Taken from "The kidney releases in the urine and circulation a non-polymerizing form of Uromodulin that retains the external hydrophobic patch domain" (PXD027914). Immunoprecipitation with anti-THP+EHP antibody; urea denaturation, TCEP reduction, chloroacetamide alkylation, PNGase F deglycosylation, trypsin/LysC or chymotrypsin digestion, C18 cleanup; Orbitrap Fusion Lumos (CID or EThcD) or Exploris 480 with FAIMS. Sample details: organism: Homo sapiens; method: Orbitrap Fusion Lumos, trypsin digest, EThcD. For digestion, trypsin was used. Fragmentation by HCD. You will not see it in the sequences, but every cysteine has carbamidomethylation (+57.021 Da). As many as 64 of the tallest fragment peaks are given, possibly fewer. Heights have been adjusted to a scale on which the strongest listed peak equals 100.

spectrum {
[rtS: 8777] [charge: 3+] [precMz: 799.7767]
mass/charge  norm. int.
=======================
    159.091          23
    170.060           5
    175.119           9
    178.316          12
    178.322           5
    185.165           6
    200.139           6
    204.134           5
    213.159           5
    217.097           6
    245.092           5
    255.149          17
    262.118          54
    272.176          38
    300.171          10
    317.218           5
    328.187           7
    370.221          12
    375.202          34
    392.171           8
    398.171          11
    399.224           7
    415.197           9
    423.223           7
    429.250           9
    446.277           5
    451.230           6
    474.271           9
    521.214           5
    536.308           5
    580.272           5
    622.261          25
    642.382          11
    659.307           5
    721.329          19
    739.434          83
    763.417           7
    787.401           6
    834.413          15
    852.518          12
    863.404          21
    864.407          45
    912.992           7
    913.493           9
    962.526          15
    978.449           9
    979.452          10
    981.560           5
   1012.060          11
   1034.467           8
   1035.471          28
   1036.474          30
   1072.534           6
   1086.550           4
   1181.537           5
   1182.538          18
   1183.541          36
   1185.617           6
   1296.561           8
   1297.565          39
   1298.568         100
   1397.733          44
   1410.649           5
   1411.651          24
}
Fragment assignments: y2 (204.134), b2-NH3 (245.092), b2 (262.118), y3 (317.218), VDL internal (328.187), y7^2 (370.221), b3 (375.202), VDLA internal (399.224), PPVE internal (423.223), a4 (446.277), b4 (474.271), PPVEL internal (536.308), y6 (642.382), PTSMEL internal (659.307), y7 (739.434), y14^2 (763.417), y8 (852.518), y17^2 (912.992), y17^2 isotope (913.493), y18^2 (962.526), y9 (981.560), y19^2 (1012.060), y13 (1397.733)
Possible peptides: {"FNLVVDLAKPTSMELPPVELGK": 0.99}
Modified residues: none
Calculated mass: 2396.3025 Da
Matched intensity: 36%
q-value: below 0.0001
Measured neutral mass: 2396.308 Da
Stretches of unproven order: F1-N2, D6-A8, P10-M13, P17-E19, G21-K22
Likely co-fragmented peptide: WLDFGNPWEFER (2+, m/z 798.37): y1 (175.119), b2 (300.171), b3 (415.197), y3 (451.230), y4 (580.272), y6 (863.404), y8 (1034.467), y9 (1181.537), y10 (1296.561)